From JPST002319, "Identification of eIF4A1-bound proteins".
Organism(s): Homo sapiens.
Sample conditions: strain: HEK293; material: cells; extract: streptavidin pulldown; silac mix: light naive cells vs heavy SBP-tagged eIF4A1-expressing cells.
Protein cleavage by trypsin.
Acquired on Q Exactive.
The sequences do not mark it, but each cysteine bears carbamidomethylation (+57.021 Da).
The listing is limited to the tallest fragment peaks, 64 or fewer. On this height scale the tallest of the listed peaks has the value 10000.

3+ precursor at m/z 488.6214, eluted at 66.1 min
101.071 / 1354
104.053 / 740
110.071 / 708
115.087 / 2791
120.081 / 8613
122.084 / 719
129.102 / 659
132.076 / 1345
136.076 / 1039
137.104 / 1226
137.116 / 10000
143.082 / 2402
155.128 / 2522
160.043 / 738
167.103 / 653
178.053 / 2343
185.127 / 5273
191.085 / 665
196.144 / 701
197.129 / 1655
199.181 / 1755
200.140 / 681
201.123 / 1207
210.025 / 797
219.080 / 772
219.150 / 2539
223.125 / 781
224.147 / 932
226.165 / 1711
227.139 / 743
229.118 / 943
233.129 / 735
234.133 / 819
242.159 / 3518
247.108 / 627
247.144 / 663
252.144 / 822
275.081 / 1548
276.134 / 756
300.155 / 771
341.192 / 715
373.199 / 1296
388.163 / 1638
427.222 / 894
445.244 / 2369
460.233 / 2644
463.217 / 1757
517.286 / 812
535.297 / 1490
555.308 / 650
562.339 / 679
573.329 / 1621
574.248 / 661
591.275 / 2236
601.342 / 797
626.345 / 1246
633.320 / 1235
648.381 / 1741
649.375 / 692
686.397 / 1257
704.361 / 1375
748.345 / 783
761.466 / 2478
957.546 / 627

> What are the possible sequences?
1. AALDK[Label:13C(6)15N(2)]ATVLLSMSK[Label:13C(6)15N(2)] | 0.99

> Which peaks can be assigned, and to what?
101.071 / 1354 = ?
104.053 / 740 = imm(M)
110.071 / 708 = ?
115.087 / 2791 = a2
120.081 / 8613 = ?
122.084 / 719 = ?
129.102 / 659 = ?
132.076 / 1345 = ?
136.076 / 1039 = ?
137.104 / 1226 = ?
137.116 / 10000 = y1-H2O
143.082 / 2402 = b2
155.128 / 2522 = y1
160.043 / 738 = ?
167.103 / 653 = ?
178.053 / 2343 = ?
185.127 / 5273 = ?
191.085 / 665 = ?
196.144 / 701 = ?
197.129 / 1655 = ?
199.181 / 1755 = ?
200.140 / 681 = ?
201.123 / 1207 = ?
210.025 / 797 = ?
219.080 / 772 = ?
219.150 / 2539 = ?
223.125 / 781 = ?
224.147 / 932 = y2-H2O
226.165 / 1711 = ?
227.139 / 743 = ?
229.118 / 943 = ?
233.129 / 735 = ?
234.133 / 819 = ?
242.159 / 3518 = y2
247.108 / 627 = ?
247.144 / 663 = ?
252.144 / 822 = ?
275.081 / 1548 = ?
276.134 / 756 = ?
300.155 / 771 = ?
341.192 / 715 = ?
373.199 / 1296 = y3
388.163 / 1638 = ?
427.222 / 894 = ?
445.244 / 2369 = ?
460.233 / 2644 = y4
463.217 / 1757 = ?
517.286 / 812 = ?
535.297 / 1490 = ?
555.308 / 650 = y5-H2O
562.339 / 679 = ?
573.329 / 1621 = ?
574.248 / 661 = ?
591.275 / 2236 = ?
601.342 / 797 = ?
626.345 / 1246 = ?
633.320 / 1235 = ?
648.381 / 1741 = ?
649.375 / 692 = ?
686.397 / 1257 = y6
704.361 / 1375 = ?
748.345 / 783 = ?
761.466 / 2478 = ?
957.546 / 627 = y9

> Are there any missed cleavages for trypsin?
No missed cleavages.

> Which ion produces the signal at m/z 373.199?
The ion observed at m/z 373.199 is y3. It represents the last 3 residues (MSK), charge 1+.